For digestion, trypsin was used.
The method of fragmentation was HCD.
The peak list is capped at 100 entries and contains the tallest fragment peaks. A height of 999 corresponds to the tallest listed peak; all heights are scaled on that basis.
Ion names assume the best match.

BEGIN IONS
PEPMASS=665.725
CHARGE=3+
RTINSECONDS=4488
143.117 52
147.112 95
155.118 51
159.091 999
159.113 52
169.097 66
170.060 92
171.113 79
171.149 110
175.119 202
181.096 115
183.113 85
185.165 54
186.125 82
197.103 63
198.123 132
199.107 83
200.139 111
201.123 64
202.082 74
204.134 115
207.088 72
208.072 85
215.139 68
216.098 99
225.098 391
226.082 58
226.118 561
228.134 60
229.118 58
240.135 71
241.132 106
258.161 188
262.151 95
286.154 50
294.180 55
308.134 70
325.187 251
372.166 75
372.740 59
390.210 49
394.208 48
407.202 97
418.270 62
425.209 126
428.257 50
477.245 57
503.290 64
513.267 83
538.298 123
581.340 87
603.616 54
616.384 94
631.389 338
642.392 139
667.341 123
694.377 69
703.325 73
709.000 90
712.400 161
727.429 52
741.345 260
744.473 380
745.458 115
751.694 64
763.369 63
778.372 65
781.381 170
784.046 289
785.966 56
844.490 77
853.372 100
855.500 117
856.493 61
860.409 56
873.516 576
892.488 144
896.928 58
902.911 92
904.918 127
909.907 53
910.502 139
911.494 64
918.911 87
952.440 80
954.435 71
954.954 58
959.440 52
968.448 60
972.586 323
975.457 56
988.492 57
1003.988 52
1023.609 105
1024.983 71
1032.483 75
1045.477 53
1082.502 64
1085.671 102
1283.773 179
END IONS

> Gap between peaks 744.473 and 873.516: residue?
The observed gap, 129.043, agrees with the residue mass of glutamate (E), 129.043.

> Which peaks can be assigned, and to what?
147.112 [y_1], 204.134 [y_2], 159.113 [y_3²⁺], 418.270 [y_4], 631.389 [y_6], 744.473 [y_7], 372.740 [y_7²⁺], 873.516 [y_8], 972.586 [y_9], 1085.671 [y_10], 1283.773 [y_12], 642.392 [y_12²⁺], 785.966 [y_15²⁺], 200.139 [b_2], 712.400 [b_7], 910.502 [b_9], 186.125 [y_2-H2O], 201.123 [y_4-NH3²⁺], 855.500 [y_8-H2O], 856.493 [y_8-NH3], 428.257 [y_8-H2O²⁺], 727.429 [y_14-H2O²⁺], 183.113 [b_2-NH3], 892.488 [b_9-H2O], 503.290 [b_10-H2O²⁺], 325.187 [internal PQV], 513.267 [internal PQVST]

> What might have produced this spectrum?
* KAPQVSTPTLVEIGRTLGK, 99%

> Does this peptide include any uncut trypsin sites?
The sequence shows 2: after K1 and R15.

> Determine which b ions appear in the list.
b2, b7 and b9.